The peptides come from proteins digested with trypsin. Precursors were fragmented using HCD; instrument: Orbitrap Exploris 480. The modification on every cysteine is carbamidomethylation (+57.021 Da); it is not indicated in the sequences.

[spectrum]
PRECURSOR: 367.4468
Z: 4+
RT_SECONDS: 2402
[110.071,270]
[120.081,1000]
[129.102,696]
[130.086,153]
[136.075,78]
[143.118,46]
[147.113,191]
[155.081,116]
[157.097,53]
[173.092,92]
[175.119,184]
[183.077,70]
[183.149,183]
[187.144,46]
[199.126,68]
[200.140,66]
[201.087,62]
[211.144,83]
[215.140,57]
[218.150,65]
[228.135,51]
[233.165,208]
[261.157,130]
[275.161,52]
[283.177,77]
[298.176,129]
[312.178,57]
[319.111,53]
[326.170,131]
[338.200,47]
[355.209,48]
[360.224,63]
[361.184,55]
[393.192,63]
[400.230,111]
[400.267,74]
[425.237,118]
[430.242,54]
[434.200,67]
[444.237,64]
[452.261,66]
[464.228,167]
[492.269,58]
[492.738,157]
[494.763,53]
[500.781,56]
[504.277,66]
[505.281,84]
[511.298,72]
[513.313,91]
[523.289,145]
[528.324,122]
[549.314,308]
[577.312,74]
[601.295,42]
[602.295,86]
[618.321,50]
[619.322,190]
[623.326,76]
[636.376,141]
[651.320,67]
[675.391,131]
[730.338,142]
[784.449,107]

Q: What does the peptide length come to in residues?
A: Residue count: 13.

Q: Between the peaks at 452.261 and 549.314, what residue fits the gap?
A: Spacing 97.053 -> proline (P), residue mass 97.053.

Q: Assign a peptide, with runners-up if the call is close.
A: FIEAEEAKPPHAK, probability 0.99

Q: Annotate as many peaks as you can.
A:
ion	m/z
y1	147.11
y2	218.15
y3	355.21
y4	452.26
y5	549.31
y5^2	275.16
b2	261.16
y1-18	129.10
y1-17	130.09
y2-18	200.14
y8-18^2	430.24
y9-18^2	494.76
a2	233.17
imm H	110.07
imm F	120.08